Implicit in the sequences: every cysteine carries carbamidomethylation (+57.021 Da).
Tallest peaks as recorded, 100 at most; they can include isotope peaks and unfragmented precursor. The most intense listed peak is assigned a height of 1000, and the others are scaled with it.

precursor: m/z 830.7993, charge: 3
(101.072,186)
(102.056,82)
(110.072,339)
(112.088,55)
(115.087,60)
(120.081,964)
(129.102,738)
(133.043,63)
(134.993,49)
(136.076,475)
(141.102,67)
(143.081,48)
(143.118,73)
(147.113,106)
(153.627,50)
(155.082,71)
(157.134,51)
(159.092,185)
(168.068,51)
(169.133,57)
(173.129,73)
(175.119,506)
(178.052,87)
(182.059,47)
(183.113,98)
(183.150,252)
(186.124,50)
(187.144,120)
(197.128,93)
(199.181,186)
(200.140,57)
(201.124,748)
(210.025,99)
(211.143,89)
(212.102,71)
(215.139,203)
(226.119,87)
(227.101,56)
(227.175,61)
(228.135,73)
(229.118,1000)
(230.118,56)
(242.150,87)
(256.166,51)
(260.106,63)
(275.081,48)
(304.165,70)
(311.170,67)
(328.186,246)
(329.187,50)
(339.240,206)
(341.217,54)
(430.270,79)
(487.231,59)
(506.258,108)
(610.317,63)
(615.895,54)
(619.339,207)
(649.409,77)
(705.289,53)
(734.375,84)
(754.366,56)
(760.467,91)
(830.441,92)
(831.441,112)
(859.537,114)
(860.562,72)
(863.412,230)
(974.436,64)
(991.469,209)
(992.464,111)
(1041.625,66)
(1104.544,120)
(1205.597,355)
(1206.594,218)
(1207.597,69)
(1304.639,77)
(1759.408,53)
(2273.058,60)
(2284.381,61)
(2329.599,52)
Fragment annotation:
175.12  y_1 +R
304.17  y_2 +E
506.26  y_4 +TT
619.34  y_5 +I
734.38  y_6 +D
863.41  y_7 +Q[+0.9840]
991.47  y_8 +Q
1104.54  y_9 +L
1205.60  y_10 +T
229.12  b_2 +DL
328.19  b_3 +V
974.44  y_8-NH3
487.23  y_8-H2O^2+
859.54  b_8-NH3
430.27  b_8-NH3^2+
201.12  a_2
311.17  int(PNV)
339.24  int(PIK)
101.07  immonium Q
102.06  immonium E
112.09  immonium R-NH3
329.19  b_3 13C
992.46  y_8 13C
1206.59  y_10 13C
1207.60  y_10 13C2
ID: DLVPIKPLPNVVTLQQ[+0.9840]DITTER
Confidence: 0.98
Mods: deamidation on Q16 | Mass error: +0.8 ppm | Bonds covered: 11 of 21 | Protein: pre-rRNA 2'-O-ribose RNA methyltransferase FTSJ3 (FTSJ3, Q8IY81) | Protein positions: 76-97 | Organism: Homo sapiens | Observed mass: 2489.376 Da

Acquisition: This one is from Homo sapiens. Recorded for this sample: material: colon tissue; method: LC-MS/MS, Q Exactive HF. How were the ions fragmented? By HCD.